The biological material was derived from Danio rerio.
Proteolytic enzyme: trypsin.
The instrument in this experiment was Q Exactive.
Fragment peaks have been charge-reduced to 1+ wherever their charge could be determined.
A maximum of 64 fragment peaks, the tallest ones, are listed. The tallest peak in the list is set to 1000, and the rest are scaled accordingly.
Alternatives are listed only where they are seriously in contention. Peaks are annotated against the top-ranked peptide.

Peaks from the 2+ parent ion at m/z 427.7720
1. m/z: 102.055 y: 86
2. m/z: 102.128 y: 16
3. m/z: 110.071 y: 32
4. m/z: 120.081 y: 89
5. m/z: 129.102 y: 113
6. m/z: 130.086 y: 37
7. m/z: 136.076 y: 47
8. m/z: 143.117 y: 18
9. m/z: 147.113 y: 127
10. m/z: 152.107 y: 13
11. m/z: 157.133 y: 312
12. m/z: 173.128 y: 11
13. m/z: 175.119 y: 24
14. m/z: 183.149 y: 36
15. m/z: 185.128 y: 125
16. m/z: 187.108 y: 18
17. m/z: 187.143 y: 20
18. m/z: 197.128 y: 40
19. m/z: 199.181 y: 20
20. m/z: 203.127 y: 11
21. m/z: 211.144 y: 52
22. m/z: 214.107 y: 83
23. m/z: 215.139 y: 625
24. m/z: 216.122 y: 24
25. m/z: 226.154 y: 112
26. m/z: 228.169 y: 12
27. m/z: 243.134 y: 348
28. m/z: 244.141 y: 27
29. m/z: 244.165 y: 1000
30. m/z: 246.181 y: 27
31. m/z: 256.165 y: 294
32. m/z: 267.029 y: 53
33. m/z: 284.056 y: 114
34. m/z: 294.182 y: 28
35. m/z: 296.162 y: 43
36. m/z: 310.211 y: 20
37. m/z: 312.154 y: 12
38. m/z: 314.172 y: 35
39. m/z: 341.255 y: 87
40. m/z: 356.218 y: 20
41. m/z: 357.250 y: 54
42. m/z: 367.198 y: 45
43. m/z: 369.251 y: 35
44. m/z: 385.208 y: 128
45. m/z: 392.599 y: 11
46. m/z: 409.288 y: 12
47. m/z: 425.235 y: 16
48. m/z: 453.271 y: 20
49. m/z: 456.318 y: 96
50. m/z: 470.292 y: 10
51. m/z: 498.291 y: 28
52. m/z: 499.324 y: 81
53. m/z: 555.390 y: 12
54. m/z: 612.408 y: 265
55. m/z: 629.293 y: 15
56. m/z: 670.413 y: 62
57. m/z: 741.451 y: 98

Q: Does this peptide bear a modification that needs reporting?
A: Negative.

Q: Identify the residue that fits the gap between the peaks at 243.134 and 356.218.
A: With a residue mass of 113.084, leucine or isoleucine (L/I) matches the gap of 113.084.

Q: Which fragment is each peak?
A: 244.165 is y2, 215.139 is a2, 243.134 is b2, 157.133 is internal-LA-CO, 256.165 is internal-LAA, 612.408 is y6, 385.208 is internal-ELAA, 147.113 is y1, 185.128 is internal-LA, 129.102 is y1-H2O, 226.154 is y2-H2O, 741.451 is y7, 102.055 is imm. E, 499.324 is y5, 357.250 is y3, 211.144 is internal-IP, 296.162 is internal-ELA-H2O, 130.086 is y1-NH3, 183.149 is internal-IP-CO, 369.251 is internal-LAAI, 314.172 is internal-ELA, 498.291 is b5, 356.218 is b3

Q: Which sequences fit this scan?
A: LELAAIPK, probability 99%

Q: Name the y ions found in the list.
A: y1, y2, y3, y5, y6 and y7.